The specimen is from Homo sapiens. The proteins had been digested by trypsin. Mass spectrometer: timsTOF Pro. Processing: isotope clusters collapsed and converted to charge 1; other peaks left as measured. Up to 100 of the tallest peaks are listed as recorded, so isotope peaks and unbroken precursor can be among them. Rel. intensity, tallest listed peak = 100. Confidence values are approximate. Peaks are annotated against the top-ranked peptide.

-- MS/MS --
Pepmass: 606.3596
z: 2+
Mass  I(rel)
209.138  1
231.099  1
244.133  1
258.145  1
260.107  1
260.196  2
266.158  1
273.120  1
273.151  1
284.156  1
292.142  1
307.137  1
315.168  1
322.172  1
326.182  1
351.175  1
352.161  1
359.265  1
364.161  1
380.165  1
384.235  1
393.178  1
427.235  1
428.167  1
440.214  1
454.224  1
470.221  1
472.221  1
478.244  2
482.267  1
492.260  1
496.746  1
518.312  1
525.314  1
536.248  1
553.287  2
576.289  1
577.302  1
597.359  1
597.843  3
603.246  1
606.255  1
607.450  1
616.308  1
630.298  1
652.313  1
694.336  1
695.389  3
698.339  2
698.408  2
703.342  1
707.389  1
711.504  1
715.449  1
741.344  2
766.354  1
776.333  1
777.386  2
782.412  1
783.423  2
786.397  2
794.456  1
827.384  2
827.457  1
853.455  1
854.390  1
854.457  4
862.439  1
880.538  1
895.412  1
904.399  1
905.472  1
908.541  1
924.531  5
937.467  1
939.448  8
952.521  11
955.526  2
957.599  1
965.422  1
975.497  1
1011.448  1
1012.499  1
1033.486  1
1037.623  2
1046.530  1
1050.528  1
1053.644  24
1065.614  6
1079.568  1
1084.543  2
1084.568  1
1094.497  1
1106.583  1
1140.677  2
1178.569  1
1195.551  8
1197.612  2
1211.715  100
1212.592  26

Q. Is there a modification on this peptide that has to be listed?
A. The answer is no.

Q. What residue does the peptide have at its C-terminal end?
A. The residue is lysine (K).

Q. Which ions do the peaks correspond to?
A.
mz,ion
260.20,y2 +LK
359.27,y3 +V
715.45,y6 +REA
1053.64,y9 +PQL
1140.68,y10 +S
782.41,b7
853.46,b8 +A
427.24,b8^2+
952.52,b9 +V
1065.61,b10 +L
698.41,y6-NH3
518.31,y9-H2O^2+
924.53,a9
597.36,prec-H2O^2+
597.84,prec-NH3^2+
1211.72,prec
695.39,int. PQLREA

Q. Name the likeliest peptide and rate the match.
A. ASPQLREAVLK [high]

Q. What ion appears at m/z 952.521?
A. That peak, m/z 952.521, is b9: the first 9 residues (ASPQLREAV), charge 1+.

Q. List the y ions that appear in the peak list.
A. y2, y3, y6, y9 and y10.